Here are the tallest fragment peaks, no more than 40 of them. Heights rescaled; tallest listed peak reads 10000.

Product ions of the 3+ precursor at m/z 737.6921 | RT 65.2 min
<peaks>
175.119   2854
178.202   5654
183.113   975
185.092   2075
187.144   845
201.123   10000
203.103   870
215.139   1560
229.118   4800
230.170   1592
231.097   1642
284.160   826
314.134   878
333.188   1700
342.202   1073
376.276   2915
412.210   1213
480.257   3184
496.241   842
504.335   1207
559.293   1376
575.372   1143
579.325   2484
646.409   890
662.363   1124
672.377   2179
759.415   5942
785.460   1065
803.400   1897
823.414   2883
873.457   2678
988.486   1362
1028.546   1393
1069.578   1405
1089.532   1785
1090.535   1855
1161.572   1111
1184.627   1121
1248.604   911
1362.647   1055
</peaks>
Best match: DIITTELNSATDNPM(ox)VFASR (fairly confident)
Molecular formula: C93H151N25O35S; Monoisotopic mass: 2210.0525 Da; Error: +0.9 ppm; Bonds covered: 7 of 19; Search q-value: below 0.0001; Source protein: Histidine ammonia-lyase (Hal, P35492); Location: 416-435
Fragment assignments:
175.119,y1
201.123,a2
229.118,b2
333.188,y3
342.202,b3
412.210,y7 2+
480.257,y4
579.325,y5
662.363,y6-CH4SO
759.415,y7-CH4SO
823.414,y7
873.457,y8-CH4SO
988.486,y9-CH4SO
1089.532,y10-CH4SO
1090.535,y10-CH4SO iso1

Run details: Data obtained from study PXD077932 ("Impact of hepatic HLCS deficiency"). The sample originates from Mus musculus. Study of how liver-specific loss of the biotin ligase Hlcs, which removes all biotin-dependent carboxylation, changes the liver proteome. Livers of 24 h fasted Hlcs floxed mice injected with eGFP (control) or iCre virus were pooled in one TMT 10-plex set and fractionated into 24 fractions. Experimental condition: run type: fraction series; material: liver; genotype: Hlcs floxed; time: 24 h fasted; tmt mix: eGFP-injected control and iCre-injected Hlcs liver knockout; fraction: 22. The protease used was trypsin. Mass spectrometer: Orbitrap Fusion Lumos. Fragmentation method: HCD.